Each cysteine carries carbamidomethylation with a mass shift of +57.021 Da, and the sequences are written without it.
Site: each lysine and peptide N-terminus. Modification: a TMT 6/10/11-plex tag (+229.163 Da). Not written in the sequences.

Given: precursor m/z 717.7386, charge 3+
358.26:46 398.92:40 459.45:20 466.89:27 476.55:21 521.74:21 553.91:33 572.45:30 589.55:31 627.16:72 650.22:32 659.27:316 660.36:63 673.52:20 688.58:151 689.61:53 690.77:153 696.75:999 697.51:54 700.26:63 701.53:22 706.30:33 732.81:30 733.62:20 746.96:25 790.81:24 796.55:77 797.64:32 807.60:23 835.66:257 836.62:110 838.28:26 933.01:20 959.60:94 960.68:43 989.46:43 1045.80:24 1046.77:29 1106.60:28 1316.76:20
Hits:
1) FVLVFPLM(ox)YHSLNGIR - 99%
Elemental formula: C100[13C]4H160N23[15N]O23S
Calculated mass: 2150.1913 Da
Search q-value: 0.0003
Neutral mass: 2150.194 Da
Ion assignments: 398.92: y7 2+, 459.45: y4, 476.55: b2, 553.91: y9 2+, 572.45: y5, 589.55: b3, 659.27: y11 2+, 688.58: b4, 689.61: b4 isotope, 746.96: b10 2+, 796.55: y7, 797.64: y7 isotope, 807.60: a5, 835.66: b5, 836.62: b5 isotope, 959.60: y8, 960.68: y8 isotope, 1045.80: b7, 1106.60: y9, 1316.76: y11

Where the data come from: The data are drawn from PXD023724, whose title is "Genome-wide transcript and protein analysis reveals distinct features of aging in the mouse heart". Taxonomy: Mus musculus. Cross-sectional aging study of hearts from genetically diverse Diversity Outbred mice at 6, 12 and 18 months of age, combining transcriptome and TMT proteome data to find age-related changes and genetic loci modulating them. Ten mice of mixed age and sex were labelled per TMT 10-plex batch, and each batch was fractionated. The sample: strain: Diversity Outbred; material: heart; mixed in run: 10 mice of ages 6, 12 and 18 months, both sexes. The proteins underwent trypsin digestion. Measured on Orbitrap Fusion (CID). Fragment masses are of low resolution, good to about 0.5 m/z.